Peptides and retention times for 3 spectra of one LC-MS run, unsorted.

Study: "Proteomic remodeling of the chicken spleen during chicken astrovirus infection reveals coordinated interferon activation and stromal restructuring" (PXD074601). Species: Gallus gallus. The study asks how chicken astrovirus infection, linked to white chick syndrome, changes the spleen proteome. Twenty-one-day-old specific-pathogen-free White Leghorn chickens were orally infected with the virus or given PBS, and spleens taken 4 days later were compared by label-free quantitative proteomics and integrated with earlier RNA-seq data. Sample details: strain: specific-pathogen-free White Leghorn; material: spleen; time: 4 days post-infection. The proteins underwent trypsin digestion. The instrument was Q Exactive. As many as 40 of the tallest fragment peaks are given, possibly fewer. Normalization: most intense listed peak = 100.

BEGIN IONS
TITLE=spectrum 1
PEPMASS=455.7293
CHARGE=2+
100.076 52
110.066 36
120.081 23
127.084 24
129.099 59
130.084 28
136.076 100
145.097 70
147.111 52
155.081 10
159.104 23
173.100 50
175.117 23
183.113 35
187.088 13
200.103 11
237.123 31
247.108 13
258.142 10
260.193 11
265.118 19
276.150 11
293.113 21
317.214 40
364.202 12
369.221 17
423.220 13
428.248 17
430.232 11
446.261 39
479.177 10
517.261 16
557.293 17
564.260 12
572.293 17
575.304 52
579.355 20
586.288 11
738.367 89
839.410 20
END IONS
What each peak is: [(147.111, "y1"), (260.193, "y2"), (317.214, "y3"), (446.261, "y4"), (575.304, "y5"), (738.367, "y6"), (839.410, "y7"), (130.084, "y1-NH3"), (428.248, "y4-H2O"), (557.293, "y5-H2O"), (155.081, "b2-H2O"), (145.097, "a2"), (237.123, "internal-TY-CO"), (247.108, "internal-TY-H2O"), (265.118, "internal-TY"), (293.113, "internal-YE"), (479.177, "internal-YEEG"), (136.076, "imm Y")]
Leading candidate: ATYEEGLK
Confidence in the match: secure, 99%
Retention time: 31.9 min

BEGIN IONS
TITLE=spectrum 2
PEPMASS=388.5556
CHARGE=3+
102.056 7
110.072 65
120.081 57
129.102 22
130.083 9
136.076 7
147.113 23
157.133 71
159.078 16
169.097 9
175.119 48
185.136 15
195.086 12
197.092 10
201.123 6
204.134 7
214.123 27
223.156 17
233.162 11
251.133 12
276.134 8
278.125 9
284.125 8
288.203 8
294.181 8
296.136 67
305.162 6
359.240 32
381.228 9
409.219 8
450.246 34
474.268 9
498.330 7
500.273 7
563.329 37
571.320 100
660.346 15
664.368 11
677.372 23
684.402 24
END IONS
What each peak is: [(175.119, "y1"), (288.203, "y2"), (359.240, "y3"), (474.268, "y4"), (571.320, "y5"), (684.402, "y6"), (157.133, "a2"), (159.078, "internal-TG"), (195.086, "internal-GH"), (278.125, "internal-TGH-H2O"), (284.125, "internal-PDA"), (296.136, "internal-TGH"), (409.219, "internal-ITGH"), (110.072, "imm H")]
Leading candidate: AITGHIPDALR
Confidence in the match: secure, 99%
Retention time: 63.0 min

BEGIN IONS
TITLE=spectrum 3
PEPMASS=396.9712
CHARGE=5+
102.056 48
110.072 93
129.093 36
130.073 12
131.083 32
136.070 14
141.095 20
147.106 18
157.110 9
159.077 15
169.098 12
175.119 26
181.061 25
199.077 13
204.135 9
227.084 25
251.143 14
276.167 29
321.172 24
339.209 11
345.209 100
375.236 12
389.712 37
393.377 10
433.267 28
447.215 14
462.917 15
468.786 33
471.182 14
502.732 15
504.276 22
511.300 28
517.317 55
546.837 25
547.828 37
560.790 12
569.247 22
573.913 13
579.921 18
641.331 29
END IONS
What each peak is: [(175.119, "y1"), (276.167, "y2"), (375.236, "y3"), (504.276, "y4"), (641.331, "y5"), (321.172, "y5^2"), (447.215, "y7^2"), (569.247, "y9^2"), (579.921, "y14^3"), (157.110, "y1-H2O"), (130.073, "y2-NH3^2"), (502.732, "y8-H2O^2"), (471.182, "b8-H2O^2"), (102.056, "imm E"), (110.072, "imm H")]
Leading candidate: QDGEREEDEDHHEVTR
Confidence in the match: secure, 99%
Retention time: 17.0 min